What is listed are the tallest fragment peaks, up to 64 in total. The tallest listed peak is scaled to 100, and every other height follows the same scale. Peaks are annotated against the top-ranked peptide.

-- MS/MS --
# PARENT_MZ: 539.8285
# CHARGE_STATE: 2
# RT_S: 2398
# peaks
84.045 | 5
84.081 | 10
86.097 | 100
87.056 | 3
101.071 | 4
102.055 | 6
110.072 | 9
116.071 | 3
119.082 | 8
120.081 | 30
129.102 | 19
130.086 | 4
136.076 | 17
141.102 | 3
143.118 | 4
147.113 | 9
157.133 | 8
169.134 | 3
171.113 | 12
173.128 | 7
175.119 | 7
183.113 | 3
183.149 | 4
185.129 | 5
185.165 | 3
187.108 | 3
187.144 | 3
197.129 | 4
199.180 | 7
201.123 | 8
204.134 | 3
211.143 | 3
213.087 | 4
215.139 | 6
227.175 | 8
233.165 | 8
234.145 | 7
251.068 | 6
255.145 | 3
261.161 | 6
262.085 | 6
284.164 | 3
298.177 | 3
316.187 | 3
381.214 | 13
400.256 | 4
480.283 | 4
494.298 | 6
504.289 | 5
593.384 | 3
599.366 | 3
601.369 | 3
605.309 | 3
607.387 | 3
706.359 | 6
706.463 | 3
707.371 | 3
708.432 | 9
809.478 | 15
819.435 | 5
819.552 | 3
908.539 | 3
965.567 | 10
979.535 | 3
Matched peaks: 84.08 immonium K-NH3, 86.10 immonium L/I, 120.08 immonium F, 129.10 y1-H2O, 130.09 y1-NH3, 143.12 a2, 147.11 y1, 171.11 b2, 173.13 int(VT-CO), 183.11 int(VT-H2O), 187.14 int(TL-CO), 197.13 int(TL-H2O), 199.18 int(LL-CO), 201.12 int(VT), 215.14 int(TL), 227.18 int(LL), 233.17 int(LF-CO), 234.15 y2, 261.16 int(LF), 298.18 int(TTL-H2O), 316.19 int(TTL), 381.21 y3, 494.30 y4, 607.39 y5, 708.43 y6, 809.48 y7, 908.54 y8, 965.57 y9
Matches:
- LGVTTLLFSK (99%)
Mods: none
Formula: C51H87N11O14
Calculated monoisotopic mass: 1077.6434 Da
Bond coverage: 9 of 9
Precursor neutral mass: 1077.642 Da
Cleavage: one end was not made by the enzyme
Order not fixed by the main ion series: none

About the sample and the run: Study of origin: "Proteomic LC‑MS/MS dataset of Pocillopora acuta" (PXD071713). The sample material stems from Pocillopora acuta. Sample conditions: material: whole larvae (pool of 10); time: planula larva. Protease for the digest: trypsin. MS2 spectra: HCD, acquired on Q Exactive HF.